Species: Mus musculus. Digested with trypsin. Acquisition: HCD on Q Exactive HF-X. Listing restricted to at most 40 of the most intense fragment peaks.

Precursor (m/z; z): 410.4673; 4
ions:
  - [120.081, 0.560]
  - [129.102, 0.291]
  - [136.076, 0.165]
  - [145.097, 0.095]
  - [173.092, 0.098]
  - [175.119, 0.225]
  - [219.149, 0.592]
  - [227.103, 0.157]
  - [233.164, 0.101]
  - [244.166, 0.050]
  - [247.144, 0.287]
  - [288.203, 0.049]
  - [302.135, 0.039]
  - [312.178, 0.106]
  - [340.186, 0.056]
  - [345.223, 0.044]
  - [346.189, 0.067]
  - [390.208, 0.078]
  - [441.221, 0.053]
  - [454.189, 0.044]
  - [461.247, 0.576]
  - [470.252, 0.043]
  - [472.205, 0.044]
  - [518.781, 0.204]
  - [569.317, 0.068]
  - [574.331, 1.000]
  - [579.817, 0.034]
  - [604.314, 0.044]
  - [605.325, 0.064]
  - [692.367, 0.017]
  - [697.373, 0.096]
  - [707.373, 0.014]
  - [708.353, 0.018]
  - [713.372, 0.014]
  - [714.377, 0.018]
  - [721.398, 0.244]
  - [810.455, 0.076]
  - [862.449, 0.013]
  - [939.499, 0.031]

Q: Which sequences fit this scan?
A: TAETSLPEIQKEHR
Estimated confidence: 99%
Close rivals: none close

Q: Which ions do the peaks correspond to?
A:
m/z 461.247: y7-H2O²⁺
m/z 175.119: y1
m/z 518.781: y8²⁺
m/z 312.178: y2
m/z 173.092: b2
m/z 697.373: y5
m/z 145.097: a2
m/z 810.455: y6
m/z 569.317: y4
m/z 346.189: y8³⁺
m/z 340.186: y5-H2O²⁺
m/z 441.221: y3
m/z 472.205: b5-H2O
m/z 470.252: y7²⁺
m/z 302.135: b3
m/z 939.499: y7

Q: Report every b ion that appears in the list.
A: b2 and b3.

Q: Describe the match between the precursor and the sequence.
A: Since the calculated m/z is 410.4666, the error works out to +1.7 ppm.

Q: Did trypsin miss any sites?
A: Number missed: 1, directly after K11.